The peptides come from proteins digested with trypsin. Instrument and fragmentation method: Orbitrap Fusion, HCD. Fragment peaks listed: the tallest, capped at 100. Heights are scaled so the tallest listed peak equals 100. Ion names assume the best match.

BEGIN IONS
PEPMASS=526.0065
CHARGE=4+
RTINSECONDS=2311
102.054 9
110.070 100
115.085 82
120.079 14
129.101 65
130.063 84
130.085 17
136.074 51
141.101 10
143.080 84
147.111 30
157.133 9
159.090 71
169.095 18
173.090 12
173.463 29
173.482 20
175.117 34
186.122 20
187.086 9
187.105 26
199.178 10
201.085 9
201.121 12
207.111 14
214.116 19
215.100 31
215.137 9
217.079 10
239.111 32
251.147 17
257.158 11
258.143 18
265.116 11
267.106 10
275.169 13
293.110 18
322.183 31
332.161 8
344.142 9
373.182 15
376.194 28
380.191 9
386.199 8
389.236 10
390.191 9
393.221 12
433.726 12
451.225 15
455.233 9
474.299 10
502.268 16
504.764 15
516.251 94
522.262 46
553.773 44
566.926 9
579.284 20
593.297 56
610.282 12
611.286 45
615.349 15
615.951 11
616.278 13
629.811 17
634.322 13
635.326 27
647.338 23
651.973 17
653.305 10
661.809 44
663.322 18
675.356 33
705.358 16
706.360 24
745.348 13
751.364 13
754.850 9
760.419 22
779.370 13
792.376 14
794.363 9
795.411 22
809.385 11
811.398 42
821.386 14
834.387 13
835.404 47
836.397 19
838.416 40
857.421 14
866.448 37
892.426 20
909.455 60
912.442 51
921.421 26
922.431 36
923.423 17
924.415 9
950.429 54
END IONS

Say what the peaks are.
m/z 147.111: y1
m/z 275.169: y2
m/z 792.376: y6
m/z 921.421: y7
m/z 553.773: y9^2
m/z 611.286: y10^2
m/z 661.809: y11^2
m/z 754.850: y12^2
m/z 923.423: y15^2
m/z 615.951: y15^3
m/z 143.080: b2
m/z 393.221: b4
m/z 522.262: b5
m/z 593.297: b6
m/z 779.370: b7
m/z 390.191: b7^2
m/z 566.926: b15^3
m/z 129.101: y1-H2O
m/z 130.085: y1-NH3
m/z 257.158: y2-H2O
m/z 258.143: y2-NH3
m/z 386.199: y3-NH3
m/z 516.251: y8-H2O^2
m/z 579.284: y10-CH4SO^2
m/z 629.811: y11-CH4SO^2
m/z 653.305: y11-NH3^2
m/z 115.085: a2
m/z 322.183: internal AIH
m/z 380.191: internal IHE
m/z 451.225: internal AIHE
m/z 102.054: imm. E
m/z 110.070: imm. H
m/z 159.090: imm. W

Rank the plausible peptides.
AAIHEAWTDGKEEM(+15.99)LQQK
Assignment confidence: near certain, 99%
Next best: n/a

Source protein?
Alpha-actinin-1 (H4Q32_009431, A0ABQ8M520), residues 463 to 480.

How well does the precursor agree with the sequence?
Since the calculated m/z is 526.0059, the error works out to +1.1 ppm.

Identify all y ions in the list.
y1, y2, y6, y7, y9, y10, y11, y12 and y15.

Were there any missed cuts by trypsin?
1, namely after K11.